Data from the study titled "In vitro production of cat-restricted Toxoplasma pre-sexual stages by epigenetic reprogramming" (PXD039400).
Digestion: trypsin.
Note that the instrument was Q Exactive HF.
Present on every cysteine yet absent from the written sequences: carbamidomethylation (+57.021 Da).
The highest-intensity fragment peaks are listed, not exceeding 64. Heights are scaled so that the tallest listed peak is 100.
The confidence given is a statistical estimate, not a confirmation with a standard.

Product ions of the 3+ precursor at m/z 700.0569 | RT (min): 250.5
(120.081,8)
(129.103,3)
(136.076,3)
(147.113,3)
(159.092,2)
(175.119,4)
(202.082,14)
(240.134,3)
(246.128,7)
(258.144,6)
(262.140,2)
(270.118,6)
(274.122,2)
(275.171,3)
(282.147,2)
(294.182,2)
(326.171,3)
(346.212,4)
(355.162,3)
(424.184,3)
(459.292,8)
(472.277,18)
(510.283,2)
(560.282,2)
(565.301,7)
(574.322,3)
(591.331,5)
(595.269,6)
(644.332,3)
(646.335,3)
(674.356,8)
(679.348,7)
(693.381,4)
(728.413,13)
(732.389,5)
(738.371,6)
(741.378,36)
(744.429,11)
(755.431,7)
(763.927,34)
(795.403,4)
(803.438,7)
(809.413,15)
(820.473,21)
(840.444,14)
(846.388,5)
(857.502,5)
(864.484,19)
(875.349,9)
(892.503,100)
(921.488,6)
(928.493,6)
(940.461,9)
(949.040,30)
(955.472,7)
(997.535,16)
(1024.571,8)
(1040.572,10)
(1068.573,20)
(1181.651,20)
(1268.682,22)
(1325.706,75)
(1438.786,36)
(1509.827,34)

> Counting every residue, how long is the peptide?
The peptide is 20 residues long.

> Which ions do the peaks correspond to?
129.103 (y1-H2O), 147.113 (y1), 202.082 (b2), 258.144 (y2-NH3), 275.171 (y2), 346.212 (y3), 355.162 (b4-NH3), 459.292 (y4), 574.322 (y5), 728.413 (y13^2), 744.429 (y7), 755.431 (y14-NH3^2), 763.927 (y14^2), 820.473 (y15^2), 857.502 (y8), 892.503 (y17^2), 949.040 (y18^2), 997.535 (y19-NH3^2), 1438.786 (y13-NH3), 1509.827 (y14-NH3)

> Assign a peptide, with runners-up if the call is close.
SNLGSLAALREELGLDLAQK (99%)

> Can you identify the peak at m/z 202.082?
The m/z 202.082 peak is b2, meaning the first 2 residues (SN), charge 1+.

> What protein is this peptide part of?
Uncharacterized protein (BN1205_103330, B9QJI2, Toxoplasma gondii), residues 1062 to 1081.

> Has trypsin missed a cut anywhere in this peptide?
Yes, 1: after R10.